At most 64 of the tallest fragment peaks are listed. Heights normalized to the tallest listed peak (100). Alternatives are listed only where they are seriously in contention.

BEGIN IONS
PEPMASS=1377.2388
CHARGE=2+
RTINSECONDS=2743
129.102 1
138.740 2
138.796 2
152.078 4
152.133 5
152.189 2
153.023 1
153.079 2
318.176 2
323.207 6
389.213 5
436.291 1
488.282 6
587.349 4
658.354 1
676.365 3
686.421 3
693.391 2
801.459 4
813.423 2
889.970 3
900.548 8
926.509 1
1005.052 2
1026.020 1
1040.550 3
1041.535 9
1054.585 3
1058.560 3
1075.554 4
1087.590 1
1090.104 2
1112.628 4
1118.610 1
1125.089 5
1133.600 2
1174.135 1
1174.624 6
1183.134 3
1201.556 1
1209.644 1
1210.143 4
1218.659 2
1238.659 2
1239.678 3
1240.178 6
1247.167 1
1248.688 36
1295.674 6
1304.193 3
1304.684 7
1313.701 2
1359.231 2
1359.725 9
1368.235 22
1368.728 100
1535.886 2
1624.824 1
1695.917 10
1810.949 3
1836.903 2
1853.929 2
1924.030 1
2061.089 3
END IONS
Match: QEPPKIHLDC[Carbamidomethyl]PGRIPDTIVVVAGNK 0.99
Modified residues: carbamidomethylation on C10 | Monoisotopic mass: 2752.4694 Da | Precursor error: -2.3 ppm | Intensity explained: 87% | Cleavages seen: 16 of 24 | From protein: Myosin-binding protein C, cardiac-type (MYBPC3, Q14896) | Taxon: Homo sapiens
Peaks accounted for: {"y1-H2O": 129.102, "y3": 318.176, "PPK internal": 323.207, "y4": 389.213, "PPKI internal": 436.291, "y5": 488.282, "y6": 587.349, "b6-NH3": 676.365, "y7": 686.421, "b6": 693.391, "b7-NH3": 813.423, "y9": 900.548, "b8-NH3": 926.509, "b18-NH3++": 1026.020, "b9-H2O": 1040.550, "b9-NH3": 1041.535, "b9": 1058.560, "b19-NH3++": 1075.554, "y20++": 1087.590, "y11": 1112.628, "b20-NH3++": 1125.089, "b20++": 1133.600, "b21-H2O++": 1174.135, "b21-NH3++": 1174.624, "b21++": 1183.134, "b10-NH3": 1201.556, "b22-H2O++": 1209.644, "b22-NH3++": 1210.143, "b22++": 1218.659, "b23-NH3++": 1238.659, "y23-H2O++": 1239.678, "y23-NH3++": 1240.178, "b23++": 1247.167, "y23++": 1248.688, "b24-NH3++": 1295.674, "b24++": 1304.193, "b24++ 13C": 1304.684, "prec-H2O++": 1368.235, "prec-NH3++": 1368.728, "y15": 1535.886, "b14-NH3": 1624.824, "y16": 1695.917, "y17": 1810.949, "b16-NH3": 1836.903, "b16": 1853.929, "y18": 1924.030, "y19": 2061.089}

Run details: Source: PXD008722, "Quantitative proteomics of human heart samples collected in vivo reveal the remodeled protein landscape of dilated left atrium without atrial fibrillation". Organism of origin: Homo sapiens. The sample: material: right atrium biopsy; clinical group: mitral valve regurgitation; fraction: 3. The proteins were cleaved with trypsin. The measurements used Q Exactive as the mass spectrometer and HCD for fragmentation.